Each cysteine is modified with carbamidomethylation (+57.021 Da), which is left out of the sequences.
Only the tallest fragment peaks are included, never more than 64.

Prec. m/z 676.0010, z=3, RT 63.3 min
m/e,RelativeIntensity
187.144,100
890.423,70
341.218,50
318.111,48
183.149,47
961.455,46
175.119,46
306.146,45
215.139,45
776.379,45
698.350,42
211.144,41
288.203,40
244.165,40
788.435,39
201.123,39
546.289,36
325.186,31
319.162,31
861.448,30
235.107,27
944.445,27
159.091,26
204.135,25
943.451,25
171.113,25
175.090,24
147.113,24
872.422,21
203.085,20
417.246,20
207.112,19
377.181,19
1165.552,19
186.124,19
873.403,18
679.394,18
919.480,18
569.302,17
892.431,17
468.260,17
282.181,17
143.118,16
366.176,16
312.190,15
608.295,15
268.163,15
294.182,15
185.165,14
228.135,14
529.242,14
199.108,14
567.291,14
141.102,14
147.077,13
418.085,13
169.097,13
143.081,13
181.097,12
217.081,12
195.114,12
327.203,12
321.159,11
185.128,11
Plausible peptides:
1. AAYALGGLGSGFANTEEELR: 0.99
Modifications: none | Molecular formula: C88H136N24O31 | Monoisotopic mass: 2024.9803 Da | Error: +0.4 ppm | Bonds covered: 11 of 19 | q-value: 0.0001 | Residues the ladder does not order: L5-S10, G11-F12, T15-E16
Interpreted peaks:
y1+	175.119
y2+	288.203
y3+	417.246
y4+	546.289
y6+	776.379
y7+	890.423
y8+	961.455
y10+	1165.552
b2+	143.081
b3+	306.146
b4+	377.181
b10+	861.448
y7-NH3+	873.403
y8-H2O+	943.451
internal-LGG	228.135
internal-LGGL	341.218

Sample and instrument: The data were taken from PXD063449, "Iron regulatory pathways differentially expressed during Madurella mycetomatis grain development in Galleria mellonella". Sample from Madurella mycetomatis. Sample conditions: strain: MM55; material: mycelia; treatment: iron limitation; time: 7 days; medium: iron-deplete yeast nitrogen base with glucose and glutamine, pH 6.5; extract: SDS lysate, FASP tryptic digest. The proteins had been digested by trypsin. Fragmentation was carried out by HCD, with Q Exactive as the instrument.